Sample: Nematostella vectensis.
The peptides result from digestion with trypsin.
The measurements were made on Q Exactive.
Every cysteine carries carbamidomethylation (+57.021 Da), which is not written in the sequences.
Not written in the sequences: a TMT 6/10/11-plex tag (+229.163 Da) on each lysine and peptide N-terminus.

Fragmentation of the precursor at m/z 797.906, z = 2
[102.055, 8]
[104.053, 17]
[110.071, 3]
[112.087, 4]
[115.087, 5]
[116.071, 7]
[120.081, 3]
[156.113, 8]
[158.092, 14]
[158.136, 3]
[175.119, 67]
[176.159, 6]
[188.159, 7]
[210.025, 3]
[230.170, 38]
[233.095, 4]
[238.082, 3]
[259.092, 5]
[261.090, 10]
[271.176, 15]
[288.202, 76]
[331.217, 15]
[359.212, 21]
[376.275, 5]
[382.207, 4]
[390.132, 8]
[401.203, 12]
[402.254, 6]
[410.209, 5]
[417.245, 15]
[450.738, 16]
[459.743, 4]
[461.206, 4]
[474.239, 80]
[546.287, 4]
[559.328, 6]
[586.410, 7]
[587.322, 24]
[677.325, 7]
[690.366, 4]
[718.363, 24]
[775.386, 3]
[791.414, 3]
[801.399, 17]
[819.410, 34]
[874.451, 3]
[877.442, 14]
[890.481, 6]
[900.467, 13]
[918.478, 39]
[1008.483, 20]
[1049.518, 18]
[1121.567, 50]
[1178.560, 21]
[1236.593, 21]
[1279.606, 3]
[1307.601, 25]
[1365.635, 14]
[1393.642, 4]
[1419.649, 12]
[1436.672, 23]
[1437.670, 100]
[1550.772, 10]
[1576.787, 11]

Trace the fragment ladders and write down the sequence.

The neutral mass calculated from the precursor m/z 797.906 and charge 2+ is 1593.797 Da.

Starting from water plus a proton (19.018), the y series reads from the C-terminus:
y1 175.119: +156.101 = R
y2 288.202: +113.083 = L/I
y3 417.245: +129.043 = E
y4 546.287: +129.042 = E
y5 677.325: +131.038 = M
y7 877.442: +200.117 = a gap consistent with L/I + S, or T + V
y8 1008.483: +131.041 = M
y9 1121.567: +113.084 = L/I
y10 1236.593: +115.026 = D
Last y ion to whole peptide (MH+): 358.21 = E with the terminal +229.16

Beginning at a proton (1.007), read the b ions from the N-terminus:
b1 359.212: +358.205 = E with the terminal +229.16
b2 474.239: +115.027 = D
b3 587.322: +113.083 = L/I
b4 718.363: +131.041 = M
b5 819.410: +101.047 = T
b6 918.478: +99.068 = V
b7 1049.518: +131.040 = M
b8 1178.560: +129.042 = E
b9 1307.601: +129.041 = E
Whole peptide (MH+, less water) minus the last b ion: 269.19 = a gap consistent with L/I + R

The peptide assignment is EDIMTVMEEIR, for which the calculated mass is 1593.795 Da. Telling L from I takes more than these masses.

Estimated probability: 99%
Matched peaks: 175.119 (y1 +R), 288.202 (y2 +I), 417.245 (y3 +E), 546.287 (y4 +E), 677.325 (y5 +M), 877.442 (y7 +TV), 1008.483 (y8 +M), 1121.567 (y9 +I), 1236.593 (y10 +D), 359.212 (b1 +E), 474.239 (b2 +D), 587.322 (b3 +I), 718.363 (b4 +M), 819.410 (b5 +T), 918.478 (b6 +V), 1049.518 (b7 +M), 1178.560 (b8 +E), 1307.601 (b9 +E), 158.092 (y1-NH3), 271.176 (y2-NH3), 801.399 (b5-H2O), 900.467 (b6-H2O), 331.217 (a1), 559.328 (a3), 690.366 (a4), 791.414 (a5), 890.481 (a6), 1279.606 (a9), 233.095 (int. MT), 259.092 (int. EE), 261.090 (int. ME), 390.132 (int. MEE), 461.206 (int. DIMT), 102.055 (immonium E), 104.053 (immonium M), 112.087 (immonium R-NH3), 230.170 (intact tag)